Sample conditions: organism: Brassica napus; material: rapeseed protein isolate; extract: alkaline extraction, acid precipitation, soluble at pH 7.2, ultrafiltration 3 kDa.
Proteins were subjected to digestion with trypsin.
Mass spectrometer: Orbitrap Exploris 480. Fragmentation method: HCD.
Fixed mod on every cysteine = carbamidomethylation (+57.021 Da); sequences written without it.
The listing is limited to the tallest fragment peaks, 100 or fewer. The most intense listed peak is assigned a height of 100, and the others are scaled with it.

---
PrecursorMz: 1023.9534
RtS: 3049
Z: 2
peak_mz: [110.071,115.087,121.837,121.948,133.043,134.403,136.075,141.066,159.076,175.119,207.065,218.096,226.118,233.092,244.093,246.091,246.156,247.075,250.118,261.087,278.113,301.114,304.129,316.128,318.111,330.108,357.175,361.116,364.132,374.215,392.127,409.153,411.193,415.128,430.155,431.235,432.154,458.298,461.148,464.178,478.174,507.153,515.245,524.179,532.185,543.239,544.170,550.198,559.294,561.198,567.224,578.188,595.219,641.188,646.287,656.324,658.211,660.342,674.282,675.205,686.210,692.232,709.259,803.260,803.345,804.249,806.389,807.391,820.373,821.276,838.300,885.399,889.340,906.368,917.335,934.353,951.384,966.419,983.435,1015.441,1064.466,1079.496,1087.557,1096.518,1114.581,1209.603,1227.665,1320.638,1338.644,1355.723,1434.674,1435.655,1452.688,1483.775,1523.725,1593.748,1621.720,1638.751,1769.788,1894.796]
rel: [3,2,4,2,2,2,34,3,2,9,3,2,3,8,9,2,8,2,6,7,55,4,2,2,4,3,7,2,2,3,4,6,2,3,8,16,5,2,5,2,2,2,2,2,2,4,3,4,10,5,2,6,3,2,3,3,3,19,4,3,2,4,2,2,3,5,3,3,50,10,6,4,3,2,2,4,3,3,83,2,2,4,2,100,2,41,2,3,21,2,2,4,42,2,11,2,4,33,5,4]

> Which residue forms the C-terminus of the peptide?
Arginine (R).

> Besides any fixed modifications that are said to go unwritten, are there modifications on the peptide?
Yes, modified as follows: deamidation on N4.

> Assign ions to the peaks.
175.12 y(1); 246.16 y(2); 374.22 y(3); 431.24 y(4); 559.29 y(5); 660.34 y(6); 820.37 y(7); 983.44 y(8); 1096.52 y(9); 1209.60 y(10); 1338.64 y(11); 1452.69 y(12); 1523.73 y(13); 1638.75 y(14); 1769.79 y(15); 885.40 y(15) 2+; 278.11 b(2); 409.15 b(3); 524.18 b(4); 595.22 b(5); 709.26 b(6); 838.30 b(7); 951.38 b(8); 1064.47 b(9); 803.35 y(7)-NH3; 1079.50 y(9)-NH3; 1320.64 y(11)-H2O; 1434.67 y(12)-H2O; 1435.66 y(12)-NH3; 1621.72 y(14)-NH3; 261.09 b(2)-NH3; 392.13 b(3)-NH3; 507.15 b(4)-NH3; 578.19 b(5)-NH3; 692.23 b(6)-NH3; 821.28 b(7)-NH3; 934.35 b(8)-NH3; 250.12 a(2); 567.22 a(5); 1015.44 prec-NH3 2+; 218.10 int(NM-CO); 244.09 int(NE); 246.09 int(NM); 247.08 int(MN(deam)); 301.11 int(N(deam)AN); 318.11 int(MN(deam)A); 357.18 int(NEI); 361.12 int(NMN(deam)); 430.16 int(N(deam)ANE); 432.15 int(NMN(deam)A); 133.04 imm C(cam); 136.08 imm Y

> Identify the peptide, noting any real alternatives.
1. YNMN(deam)ANEILYCTQGQAR 0.99

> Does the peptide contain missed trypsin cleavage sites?
Count: 0.